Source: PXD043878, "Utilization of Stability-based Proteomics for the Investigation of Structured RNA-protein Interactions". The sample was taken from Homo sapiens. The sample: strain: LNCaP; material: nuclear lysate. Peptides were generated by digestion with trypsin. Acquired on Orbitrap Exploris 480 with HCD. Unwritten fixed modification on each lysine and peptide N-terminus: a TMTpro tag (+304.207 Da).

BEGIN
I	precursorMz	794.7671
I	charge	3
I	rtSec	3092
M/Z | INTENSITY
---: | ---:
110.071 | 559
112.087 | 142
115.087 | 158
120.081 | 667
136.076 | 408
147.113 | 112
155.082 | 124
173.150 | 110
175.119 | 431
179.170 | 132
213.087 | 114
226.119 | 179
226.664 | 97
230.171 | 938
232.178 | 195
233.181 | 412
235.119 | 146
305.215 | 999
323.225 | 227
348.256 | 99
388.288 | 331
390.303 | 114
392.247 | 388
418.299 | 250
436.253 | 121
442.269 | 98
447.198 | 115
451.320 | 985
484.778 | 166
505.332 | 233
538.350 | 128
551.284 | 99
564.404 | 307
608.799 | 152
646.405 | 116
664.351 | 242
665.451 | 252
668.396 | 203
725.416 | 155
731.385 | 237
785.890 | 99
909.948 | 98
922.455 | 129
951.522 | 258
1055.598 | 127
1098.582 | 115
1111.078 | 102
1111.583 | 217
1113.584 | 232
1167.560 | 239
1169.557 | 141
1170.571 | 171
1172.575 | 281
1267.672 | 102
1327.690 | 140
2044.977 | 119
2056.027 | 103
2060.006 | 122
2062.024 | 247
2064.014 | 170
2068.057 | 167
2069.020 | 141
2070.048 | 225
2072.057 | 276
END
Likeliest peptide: SIYGSRFPDENFTLK
Confidence: near certain, 99%
Modifications: only the fixed ones
Precursor error: -3.4 ppm
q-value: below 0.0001
From protein: Peptidyl-prolyl cis-trans isomerase F, mitochondrial (PPIF, P30405)
Taxon: Homo sapiens
Ions assigned:
* 112.087 = imm. R-NH3
* 120.081 = imm. F
* 136.076 = imm. Y
* 305.215 = intact tag
* 392.247 = b1
* 451.320 = y1
* 484.778 = b6 2+
* 505.332 = b2
* 564.404 = y2
* 664.351 = b9 2+
* 665.451 = y3
* 668.396 = b3
* 725.416 = b4
* 785.890 = b11 2+
* 909.948 = b13 2+
* 951.522 = b6-NH3
* 1055.598 = y6
* 1098.582 = b7-NH3
* 1267.672 = y8
* 1327.690 = b9